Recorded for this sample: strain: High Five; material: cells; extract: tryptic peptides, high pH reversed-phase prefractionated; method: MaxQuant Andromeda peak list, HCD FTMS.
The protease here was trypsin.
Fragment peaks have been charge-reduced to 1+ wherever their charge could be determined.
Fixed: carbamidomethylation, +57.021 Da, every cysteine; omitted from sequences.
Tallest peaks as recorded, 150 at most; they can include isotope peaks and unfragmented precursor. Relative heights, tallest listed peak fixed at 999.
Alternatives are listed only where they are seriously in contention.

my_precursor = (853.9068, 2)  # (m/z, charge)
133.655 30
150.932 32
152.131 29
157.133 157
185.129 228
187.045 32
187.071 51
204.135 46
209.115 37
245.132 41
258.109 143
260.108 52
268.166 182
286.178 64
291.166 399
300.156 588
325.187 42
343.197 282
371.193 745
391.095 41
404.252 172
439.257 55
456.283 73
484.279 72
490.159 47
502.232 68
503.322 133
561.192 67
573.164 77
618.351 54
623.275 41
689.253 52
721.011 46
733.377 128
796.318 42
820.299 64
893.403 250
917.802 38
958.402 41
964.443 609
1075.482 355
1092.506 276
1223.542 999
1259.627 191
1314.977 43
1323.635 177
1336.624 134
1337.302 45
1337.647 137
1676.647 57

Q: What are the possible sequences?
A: {"IADAIMQACDDVISGK": "almost certain"}

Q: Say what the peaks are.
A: 157.133 a2+, 185.129 b2+, 187.071 int(AD), 204.135 y2+, 245.132 int(IM), 258.109 int(ADA), 260.108 int(MQ), 291.166 y3+, 300.156 b3+, 343.197 a4+, 371.193 b4+, 391.095 int(CDD), 404.252 y4+, 456.283 a5+, 484.279 b5+, 490.159 int(CDDV), 503.322 y5+, 618.351 y6+, 733.377 y7+, 893.403 y8+, 964.443 y9+, 1075.482 y10-NH3+, 1092.506 y10+, 1223.542 y11+, 1336.624 y12+

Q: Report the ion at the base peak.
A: Ion y11+ is the peak at m/z 1223.542: the last 11 residues (MQACDDVISGK), charge 1+.

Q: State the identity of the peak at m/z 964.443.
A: The identity of the m/z 964.443 peak is y9+: the last 9 residues (ACDDVISGK), charge 1+.

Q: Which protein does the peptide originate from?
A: fumarate hydratase (LOC113495603, A0A7E5VPI4, Trichoplusia ni), residues 104 to 119.

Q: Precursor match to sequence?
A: The error is -1.4 ppm, given a calculated m/z of 853.9080.